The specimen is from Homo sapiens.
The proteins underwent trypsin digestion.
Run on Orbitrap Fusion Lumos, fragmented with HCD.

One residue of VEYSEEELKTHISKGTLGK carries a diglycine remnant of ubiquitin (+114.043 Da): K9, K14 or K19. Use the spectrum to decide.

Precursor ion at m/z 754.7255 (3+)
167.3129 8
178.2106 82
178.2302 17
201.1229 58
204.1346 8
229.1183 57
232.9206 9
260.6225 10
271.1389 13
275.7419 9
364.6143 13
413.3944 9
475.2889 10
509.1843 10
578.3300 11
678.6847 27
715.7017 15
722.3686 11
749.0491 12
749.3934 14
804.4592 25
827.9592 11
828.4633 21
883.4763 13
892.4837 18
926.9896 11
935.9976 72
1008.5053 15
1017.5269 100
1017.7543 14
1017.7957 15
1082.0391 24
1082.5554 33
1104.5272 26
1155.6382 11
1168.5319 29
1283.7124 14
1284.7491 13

The modification sits at K14, so the peptide is VEYSEEELKTHISK[GG]GTLGK. The signal assigned to y10^2 at 578.3300, y7 at 804.4592 and y10 at 1155.6382 is compatible with K14 and not with K9. Modification at K14 explains y2 at 204.1346 and y5 at 475.2889; modification at K19 does not.

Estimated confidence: 0.98
Peak labels:
mz,ion
201.1229,a2
204.1346,y2
229.1183,b2
475.2889,y5
509.1843,internal EYSE
578.3300,y10^2
678.6847,y17^3
749.0491,precursor-NH3^3
804.4592,y7
827.9592,y14^2
828.4633,y14^2 iso1
883.4763,y15-H2O^2
892.4837,y15^2
926.9896,y16-H2O^2
935.9976,y16^2
1017.5269,y17^2
1082.0391,y18^2
1155.6382,y10